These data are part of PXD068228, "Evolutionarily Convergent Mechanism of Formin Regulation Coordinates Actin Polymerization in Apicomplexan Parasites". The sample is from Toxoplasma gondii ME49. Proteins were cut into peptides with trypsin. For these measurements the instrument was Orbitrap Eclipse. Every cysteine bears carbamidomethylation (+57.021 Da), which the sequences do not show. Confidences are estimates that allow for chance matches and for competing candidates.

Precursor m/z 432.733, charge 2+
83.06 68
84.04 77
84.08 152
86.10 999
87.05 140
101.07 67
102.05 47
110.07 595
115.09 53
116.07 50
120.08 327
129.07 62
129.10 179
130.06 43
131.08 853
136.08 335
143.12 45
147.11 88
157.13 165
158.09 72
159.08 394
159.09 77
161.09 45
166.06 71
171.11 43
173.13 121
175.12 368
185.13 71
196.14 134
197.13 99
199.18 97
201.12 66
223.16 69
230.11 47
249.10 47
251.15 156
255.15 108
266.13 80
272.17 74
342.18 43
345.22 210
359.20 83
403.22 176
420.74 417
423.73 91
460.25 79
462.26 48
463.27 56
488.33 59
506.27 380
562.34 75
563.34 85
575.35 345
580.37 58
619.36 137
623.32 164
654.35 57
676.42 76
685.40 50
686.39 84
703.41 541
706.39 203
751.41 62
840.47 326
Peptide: ASSLFSPR (99%)
Calculated monoisotopic mass: 863.4501 Da; Share of listed intensity explained: 39%; Cleavages seen: 6 of 7; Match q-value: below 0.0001; Organism: Toxoplasma gondii; Measured neutral mass: 863.451 Da
Assignments: 86.10 (Imm-L/I), 131.08 (a2), 159.08 (b2), 506.27 (y4), 175.12 (y1), 120.08 (Imm-F), 706.39 (y6), 619.36 (y5), 255.15 (y2-17), 423.73 (precursor-18^2), 359.20 (y3), 272.17 (y2), 158.09 (y1-17), 342.18 (y3-17)
Likely interfering peptide: SAALIHQSTLVR/3 at m/z 432.59, with 230.11 (b3), 575.35 (y5), 703.41 (y6), 840.47 (y7)